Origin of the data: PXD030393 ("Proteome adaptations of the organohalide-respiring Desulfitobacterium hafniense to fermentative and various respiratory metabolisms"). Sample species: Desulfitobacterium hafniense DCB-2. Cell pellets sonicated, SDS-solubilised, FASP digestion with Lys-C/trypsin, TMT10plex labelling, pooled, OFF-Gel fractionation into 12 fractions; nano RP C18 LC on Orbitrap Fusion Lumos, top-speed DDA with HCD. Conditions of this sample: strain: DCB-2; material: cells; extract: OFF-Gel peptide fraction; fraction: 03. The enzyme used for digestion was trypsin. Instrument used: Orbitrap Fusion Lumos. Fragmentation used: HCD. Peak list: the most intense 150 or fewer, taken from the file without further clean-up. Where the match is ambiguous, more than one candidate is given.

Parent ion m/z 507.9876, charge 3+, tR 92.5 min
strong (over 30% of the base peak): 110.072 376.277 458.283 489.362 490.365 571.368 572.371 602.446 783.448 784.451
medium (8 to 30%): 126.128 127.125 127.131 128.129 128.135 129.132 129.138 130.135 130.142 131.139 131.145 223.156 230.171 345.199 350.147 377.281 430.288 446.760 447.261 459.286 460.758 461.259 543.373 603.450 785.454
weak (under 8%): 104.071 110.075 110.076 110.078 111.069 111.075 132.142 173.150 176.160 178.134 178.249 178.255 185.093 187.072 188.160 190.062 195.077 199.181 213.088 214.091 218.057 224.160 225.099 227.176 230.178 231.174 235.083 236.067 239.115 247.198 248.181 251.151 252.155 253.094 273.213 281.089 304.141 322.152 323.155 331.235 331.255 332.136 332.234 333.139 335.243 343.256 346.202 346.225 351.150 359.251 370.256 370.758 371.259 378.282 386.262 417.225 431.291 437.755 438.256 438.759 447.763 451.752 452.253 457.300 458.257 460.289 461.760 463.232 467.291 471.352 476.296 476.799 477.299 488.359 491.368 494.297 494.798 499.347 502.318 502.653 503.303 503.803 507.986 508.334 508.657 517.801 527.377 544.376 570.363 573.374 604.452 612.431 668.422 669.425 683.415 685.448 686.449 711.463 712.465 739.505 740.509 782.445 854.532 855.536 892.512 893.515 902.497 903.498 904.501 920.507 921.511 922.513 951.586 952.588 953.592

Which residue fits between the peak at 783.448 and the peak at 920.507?
The match is histidine (H): gap 137.059, residue mass 137.059.

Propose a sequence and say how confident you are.
  [TMT6plex]-DLLPDHILK[TMT6plex] - secure

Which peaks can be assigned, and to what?
376.277 y1, 489.362 y2, 602.446 y3, 739.505 y4, 370.256 y4^2, 854.532 y5, 951.586 y6, 476.296 y6^2, 345.199 b1, 458.283 b2, 571.368 b3, 668.422 b4, 783.448 b5, 920.507 b6, 460.758 b6^2, 359.251 y1-NH3, 471.352 y2-H2O, 467.291 y6-H2O^2, 902.497 b6-H2O, 451.752 b6-H2O^2, 430.288 a2, 543.373 a3, 892.512 a6, 507.986 precursor^3, 185.093 PD-CO internal, 199.181 LL-CO internal, 213.088 PD internal, 223.156 HI-CO internal, 225.099 DH-CO internal, 227.176 LL internal, 251.151 HI internal, 253.094 DH internal, 350.147 PDH internal, 463.232 LPDH internal, 110.072 immonium H, 230.171 tag ion, 126.128 tag reporter, 127.125 tag reporter, 127.131 tag reporter, 128.129 tag reporter, 128.135 tag reporter, 129.132 tag reporter, 129.138 tag reporter, 130.135 tag reporter, 130.142 tag reporter, 131.139 tag reporter, 131.145 tag reporter, 132.142 tag reporter iso1, 214.091 PD internal iso1, 224.160 HI-CO internal iso1, 231.174 tag ion iso1, 252.155 HI internal iso1, 346.202 b1 iso1, 351.150 PDH internal iso1, 370.758 y4^2 iso1, 371.259 y4^2 iso2, 377.281 y1 iso1, 378.282 y1 iso2, 431.291 a2 iso1, 459.286 b2 iso1, 460.289 b2 iso2, 461.259 b6^2 iso1, 461.760 b6^2 iso2, 490.365 y2 iso1, 491.368 y2 iso2, 544.376 a3 iso1, 572.371 b3 iso1, 573.374 b3 iso2, 603.450 y3 iso1, 604.452 y3 iso2, 669.425 b4 iso1, 740.509 y4 iso1, 784.451 b5 iso1, 785.454 b5 iso2, 855.536 y5 iso1, 893.515 a6 iso1, 903.498 b6-H2O iso1, 904.501 b6-H2O iso2, 921.511 b6 iso1, 922.513 b6 iso2, 952.588 y6 iso1, 953.592 y6 iso2